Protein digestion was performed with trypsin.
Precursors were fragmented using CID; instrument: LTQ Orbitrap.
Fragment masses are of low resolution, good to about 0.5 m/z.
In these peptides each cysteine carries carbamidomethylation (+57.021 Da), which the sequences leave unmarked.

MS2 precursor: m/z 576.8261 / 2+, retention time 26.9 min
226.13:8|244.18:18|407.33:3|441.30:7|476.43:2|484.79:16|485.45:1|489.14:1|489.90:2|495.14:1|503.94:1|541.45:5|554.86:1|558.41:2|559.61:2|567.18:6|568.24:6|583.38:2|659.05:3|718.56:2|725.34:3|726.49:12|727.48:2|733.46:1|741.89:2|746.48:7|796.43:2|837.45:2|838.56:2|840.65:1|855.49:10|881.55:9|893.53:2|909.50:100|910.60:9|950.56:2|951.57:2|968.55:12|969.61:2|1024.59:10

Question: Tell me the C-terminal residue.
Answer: Lysine, K.

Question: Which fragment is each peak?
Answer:
244.18,y2 +PK
407.33,y3 +Y
726.49,y5 +RY
855.49,y6 +E
968.55,y7 +I
484.79,y7²⁺
541.45,y8²⁺ +L
583.38,b5
746.48,b6 +Y
909.50,b7 +Y
226.13,y2-H2O
837.45,y6-H2O
838.56,y6-NH3
950.56,y7-H2O
881.55,a7
727.48,y5 13C
910.60,b7 13C
969.61,y7 13C

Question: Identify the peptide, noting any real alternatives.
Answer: ALIERYYPK (almost certain)